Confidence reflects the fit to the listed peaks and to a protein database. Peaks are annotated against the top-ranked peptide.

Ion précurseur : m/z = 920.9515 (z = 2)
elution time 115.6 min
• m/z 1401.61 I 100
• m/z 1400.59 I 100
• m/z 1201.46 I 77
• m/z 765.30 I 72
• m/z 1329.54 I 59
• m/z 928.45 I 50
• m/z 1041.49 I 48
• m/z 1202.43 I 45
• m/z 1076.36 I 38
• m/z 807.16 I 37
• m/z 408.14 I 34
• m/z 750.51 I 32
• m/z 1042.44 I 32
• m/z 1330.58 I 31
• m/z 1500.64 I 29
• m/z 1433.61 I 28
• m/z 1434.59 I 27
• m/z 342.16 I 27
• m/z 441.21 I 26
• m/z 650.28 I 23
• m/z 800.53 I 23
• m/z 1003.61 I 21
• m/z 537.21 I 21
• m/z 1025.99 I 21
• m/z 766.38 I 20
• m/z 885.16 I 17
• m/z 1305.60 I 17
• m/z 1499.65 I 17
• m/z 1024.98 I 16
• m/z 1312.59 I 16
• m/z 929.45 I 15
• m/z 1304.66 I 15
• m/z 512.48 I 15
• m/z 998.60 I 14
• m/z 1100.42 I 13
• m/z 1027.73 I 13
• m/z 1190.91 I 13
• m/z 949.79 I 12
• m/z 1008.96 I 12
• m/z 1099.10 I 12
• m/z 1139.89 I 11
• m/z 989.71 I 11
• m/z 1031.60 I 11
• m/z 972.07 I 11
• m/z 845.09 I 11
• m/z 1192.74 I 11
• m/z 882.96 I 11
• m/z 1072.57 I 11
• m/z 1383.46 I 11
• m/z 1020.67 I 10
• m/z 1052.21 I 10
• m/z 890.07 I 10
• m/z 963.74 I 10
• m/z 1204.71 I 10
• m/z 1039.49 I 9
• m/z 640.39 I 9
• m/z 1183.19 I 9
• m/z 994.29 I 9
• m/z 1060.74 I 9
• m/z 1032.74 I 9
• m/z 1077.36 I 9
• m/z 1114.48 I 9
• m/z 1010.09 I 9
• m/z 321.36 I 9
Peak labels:
b(3)+: 342.16
y(4)+: 408.14
b(4)+: 441.21
y(5)+: 537.21
b(6)+: 640.39
y(6)+: 650.28
y(13)++: 750.51
y(7)+: 765.30
y(7)+ iso1: 766.38
y(14)++: 807.16
y(8)+: 928.45
y(8)+ iso1: 929.45
y(9)+: 1041.49
y(9)+ iso1: 1042.44
b(9)+: 1076.36
b(9)+ iso1: 1077.36
y(10)+: 1201.46
y(10)+ iso1: 1202.43
b(11)+: 1304.66
y(11)+: 1329.54
y(11)+ iso1: 1330.58
y(12)+: 1400.59
y(12)+ iso1: 1401.61
b(12)+: 1433.61
b(12)+ iso1: 1434.59
y(13)+: 1499.65
First choice: DLLVAQC[+57.0215]LYDLESSSK 99%
PTMs: carbamidomethylation on C7; Share of listed intensity explained: 67%; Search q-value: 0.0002; Taxon: Schizosaccharomyces pombe; Neutral mass: 1839.888 Da

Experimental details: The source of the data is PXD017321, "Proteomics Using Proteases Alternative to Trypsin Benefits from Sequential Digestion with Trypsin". The origin of the sample is Schizosaccharomyces pombe OY26. Conditions of this sample: strain: oy26; material: whole cell lysate; extract: in-gel digest with AspN. The protein sample was treated with Asp-N for digestion. Measured on LTQ Orbitrap Elite (CID). Fragment m/z values are accurate only to about 0.5.